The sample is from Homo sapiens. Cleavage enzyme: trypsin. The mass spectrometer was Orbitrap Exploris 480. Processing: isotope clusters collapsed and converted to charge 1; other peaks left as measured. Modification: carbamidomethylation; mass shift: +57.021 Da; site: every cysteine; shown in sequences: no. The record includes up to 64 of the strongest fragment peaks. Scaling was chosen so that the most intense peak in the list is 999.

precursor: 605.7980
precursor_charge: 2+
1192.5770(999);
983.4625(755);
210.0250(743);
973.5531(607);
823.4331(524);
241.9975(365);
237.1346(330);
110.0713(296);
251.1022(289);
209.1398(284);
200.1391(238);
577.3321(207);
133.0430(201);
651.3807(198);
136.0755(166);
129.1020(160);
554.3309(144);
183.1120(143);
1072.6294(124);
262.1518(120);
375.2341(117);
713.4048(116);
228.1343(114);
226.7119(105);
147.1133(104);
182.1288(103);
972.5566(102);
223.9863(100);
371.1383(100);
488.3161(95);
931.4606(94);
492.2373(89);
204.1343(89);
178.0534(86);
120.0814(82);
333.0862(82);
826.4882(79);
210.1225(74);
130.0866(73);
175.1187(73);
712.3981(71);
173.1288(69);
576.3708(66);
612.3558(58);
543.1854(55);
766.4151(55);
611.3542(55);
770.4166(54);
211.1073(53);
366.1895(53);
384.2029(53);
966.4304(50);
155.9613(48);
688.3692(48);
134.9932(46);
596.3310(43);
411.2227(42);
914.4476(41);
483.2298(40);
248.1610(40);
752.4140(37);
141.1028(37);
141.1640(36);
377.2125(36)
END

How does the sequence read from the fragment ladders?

Converting the precursor at m/z 605.7980 (2+) to neutral mass gives 1209.581 Da.

Beginning at water plus a proton (19.018), read the y ions from the C-terminus:
y1 175.1187: +156.1009 = R
y2 262.1518: +87.0331 = S
y3 375.2341: +113.0823 = L/I
y4 488.3161: +113.0820 = L/I
y5 651.3807: +163.0646 = Y
y6 766.4151: +115.0344 = D
y7 823.4331: +57.0180 = G
y8 983.4625: +160.0294 = C(+57.02)
Interval from the last y ion to the full peptide (MH+): 227.13 = possibly A + R, or L/I + N, or Q + V (order not shown)

The steps fix [227.13]CGDYLLSR, where a mass stands for residues that they leave open. Each L may be isoleucine.

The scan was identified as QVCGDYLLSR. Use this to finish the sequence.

Gap 227.13 -> QV (227.127)
The whole peptide comes to 1209.581 Da, against 1209.581 measured.

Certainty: near certain
Fragment matches:
| m/z | ion |
|---|---|
| 133.0430 | imm. C(cam) |
| 136.0755 | imm. Y |
| 175.1187 | y1 |
| 200.1391 | a2 |
| 210.1225 | b2-H2O |
| 211.1073 | b2-NH3 |
| 228.1343 | b2 |
| 262.1518 | y2 |
| 333.0862 | int(CGD) |
| 371.1383 | b3-NH3 |
| 375.2341 | y3 |
| 483.2298 | y8-H2O++ |
| 488.3161 | y4 |
| 492.2373 | y8++ |
| 543.1854 | b5-NH3 |
| 651.3807 | y5 |
| 766.4151 | y6 |
| 823.4331 | y7 |
| 966.4304 | y8-NH3 |
| 983.4625 | y8 |